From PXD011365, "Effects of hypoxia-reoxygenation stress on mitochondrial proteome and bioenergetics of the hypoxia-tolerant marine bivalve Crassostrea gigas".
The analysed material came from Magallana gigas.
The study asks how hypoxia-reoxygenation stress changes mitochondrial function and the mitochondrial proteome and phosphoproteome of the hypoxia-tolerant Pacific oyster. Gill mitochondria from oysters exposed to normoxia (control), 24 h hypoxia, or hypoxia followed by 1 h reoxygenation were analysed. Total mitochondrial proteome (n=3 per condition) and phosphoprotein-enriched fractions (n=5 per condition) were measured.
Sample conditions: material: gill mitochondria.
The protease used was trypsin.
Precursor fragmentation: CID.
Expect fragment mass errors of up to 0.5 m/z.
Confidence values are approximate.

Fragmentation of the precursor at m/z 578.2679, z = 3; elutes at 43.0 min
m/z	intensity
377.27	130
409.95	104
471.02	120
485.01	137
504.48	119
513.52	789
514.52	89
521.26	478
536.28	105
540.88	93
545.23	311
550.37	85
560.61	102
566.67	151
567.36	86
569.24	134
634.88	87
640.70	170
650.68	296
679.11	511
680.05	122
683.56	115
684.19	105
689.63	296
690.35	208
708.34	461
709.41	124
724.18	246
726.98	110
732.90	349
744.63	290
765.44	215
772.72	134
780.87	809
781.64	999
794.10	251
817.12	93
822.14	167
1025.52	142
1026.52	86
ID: TANFHHPYSWDMVK [secure]
Theoretical neutral mass: 1731.7828 Da; Bonds covered: 8 of 13; Protein: Uncharacterized protein (A0A8W8HW99); Residues the ladder does not order: T1-A2, P7-Y8, S9-D11
Ions assigned: 780.87 (y12 2+); 513.52 (y8 2+); 679.11 (b11 2+); 521.26 (y12 3+); 708.34 (b6); 650.68 (y10 2+); 744.63 (b12 2+); 794.10 (b13 2+); 724.18 (y11 2+); 765.44 (y6); 690.35 (b6-H2O); 1025.52 (y8); 485.01 (b8 2+); 377.27 (y3); 709.41 (b6 iso1); 1026.52 (y8 iso1)